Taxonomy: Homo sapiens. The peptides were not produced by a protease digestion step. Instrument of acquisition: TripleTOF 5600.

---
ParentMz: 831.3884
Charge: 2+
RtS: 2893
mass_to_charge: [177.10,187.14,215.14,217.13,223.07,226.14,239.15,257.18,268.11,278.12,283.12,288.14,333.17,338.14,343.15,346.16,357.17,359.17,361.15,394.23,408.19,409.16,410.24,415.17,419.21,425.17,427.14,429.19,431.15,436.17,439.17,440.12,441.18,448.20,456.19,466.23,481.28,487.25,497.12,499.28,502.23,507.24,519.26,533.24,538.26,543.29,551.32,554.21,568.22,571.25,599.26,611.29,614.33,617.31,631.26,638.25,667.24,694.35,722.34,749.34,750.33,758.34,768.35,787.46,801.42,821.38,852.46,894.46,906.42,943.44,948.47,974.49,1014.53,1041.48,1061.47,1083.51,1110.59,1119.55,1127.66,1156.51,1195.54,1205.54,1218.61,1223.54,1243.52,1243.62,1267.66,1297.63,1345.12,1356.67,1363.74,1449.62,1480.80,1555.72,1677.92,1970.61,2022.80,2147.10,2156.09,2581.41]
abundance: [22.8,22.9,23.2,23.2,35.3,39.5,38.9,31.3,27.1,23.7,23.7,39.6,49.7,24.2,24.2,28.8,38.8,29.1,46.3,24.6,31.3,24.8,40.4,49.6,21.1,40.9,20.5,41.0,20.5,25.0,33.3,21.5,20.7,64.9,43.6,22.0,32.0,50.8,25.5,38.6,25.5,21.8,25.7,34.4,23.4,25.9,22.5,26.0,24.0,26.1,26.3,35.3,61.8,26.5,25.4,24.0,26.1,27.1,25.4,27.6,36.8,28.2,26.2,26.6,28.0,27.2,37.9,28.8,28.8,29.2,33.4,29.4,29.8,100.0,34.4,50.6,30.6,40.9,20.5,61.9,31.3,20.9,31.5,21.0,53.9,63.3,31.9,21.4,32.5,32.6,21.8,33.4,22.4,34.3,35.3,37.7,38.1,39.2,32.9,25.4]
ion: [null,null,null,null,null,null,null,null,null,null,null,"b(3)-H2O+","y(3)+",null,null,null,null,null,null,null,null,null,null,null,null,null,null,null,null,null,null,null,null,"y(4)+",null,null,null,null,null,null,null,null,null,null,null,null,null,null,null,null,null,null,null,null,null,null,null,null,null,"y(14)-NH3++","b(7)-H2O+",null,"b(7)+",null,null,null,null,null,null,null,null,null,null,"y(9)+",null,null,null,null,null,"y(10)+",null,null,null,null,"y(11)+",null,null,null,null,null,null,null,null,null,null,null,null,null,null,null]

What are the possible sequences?
FGTLSDFFDALDKAD (very strong)

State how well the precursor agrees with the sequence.
The deviation from the calculated m/z of 831.3883 is +0.1 ppm.

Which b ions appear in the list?
b7.

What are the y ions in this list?
y3, y4, y9, y10 and y11.

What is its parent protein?
Alpha-mannosidase 2 (MAN2A1, Q16706), residues 461 to 475.